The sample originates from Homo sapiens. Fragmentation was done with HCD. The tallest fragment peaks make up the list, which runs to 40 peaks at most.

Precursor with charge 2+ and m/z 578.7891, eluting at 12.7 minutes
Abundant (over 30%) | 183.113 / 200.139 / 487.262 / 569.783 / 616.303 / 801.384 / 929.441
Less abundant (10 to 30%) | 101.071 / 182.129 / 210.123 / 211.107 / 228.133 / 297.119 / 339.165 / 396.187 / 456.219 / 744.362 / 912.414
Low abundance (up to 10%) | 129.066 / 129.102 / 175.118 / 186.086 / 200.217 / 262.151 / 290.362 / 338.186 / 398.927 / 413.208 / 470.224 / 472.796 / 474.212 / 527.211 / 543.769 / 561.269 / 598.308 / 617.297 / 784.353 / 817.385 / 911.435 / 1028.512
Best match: QVQGQEPQSR, very strong, 99%
Chemical formula: C46H77N17O18; Calculated mass: 1155.5632 Da; Intensity explained: 79%; Cleavages seen: 8 of 9; Measured neutral mass: 1155.564 Da
Marked peaks: a1 (101.071) | y1 (175.118) | int QG (186.086) | a2 (200.139) | b2-H2O (210.123) | b2-NH3 (211.107) | b2 (228.133) | y2 (262.151) | b3-NH3 (339.165) | b4-NH3 (396.187) | y8-H2O++ (456.219) | y4 (487.262) | parent-H2O++ (569.783) | y5 (616.303) | y6 (744.362) | y7-NH3 (784.353) | y7 (801.384) | y8-H2O (911.435) | y8-NH3 (912.414) | y8 (929.441) | y9 (1028.512)